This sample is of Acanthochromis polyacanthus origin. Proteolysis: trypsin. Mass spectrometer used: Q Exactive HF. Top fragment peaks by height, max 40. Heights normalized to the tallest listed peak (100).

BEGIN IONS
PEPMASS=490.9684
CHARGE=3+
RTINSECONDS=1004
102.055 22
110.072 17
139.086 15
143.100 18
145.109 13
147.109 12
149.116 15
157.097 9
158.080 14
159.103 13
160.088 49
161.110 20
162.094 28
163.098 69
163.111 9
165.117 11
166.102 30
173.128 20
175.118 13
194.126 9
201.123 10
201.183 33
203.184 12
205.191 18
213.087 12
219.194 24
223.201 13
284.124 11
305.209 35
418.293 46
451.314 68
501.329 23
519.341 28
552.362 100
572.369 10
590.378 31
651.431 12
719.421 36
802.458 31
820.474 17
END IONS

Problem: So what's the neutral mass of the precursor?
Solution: Subtract 1.00728 from the m/z and multiply the result by 3: 1469.883 Da.

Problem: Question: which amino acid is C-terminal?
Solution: K = lysine.

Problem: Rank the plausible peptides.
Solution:
  (+304.21)-LTAETVTK(+304.21)	very strong

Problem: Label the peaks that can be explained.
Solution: 102.055 imm E, 173.128 int TV-CO, 201.123 int TV, 305.209 intact tag, 418.293 b1, 451.314 y1, 501.329 b2-H2O, 519.341 b2, 552.362 y2, 572.369 b3-H2O, 590.378 b3, 651.431 y3, 719.421 b4, 802.458 b5-H2O, 820.474 b5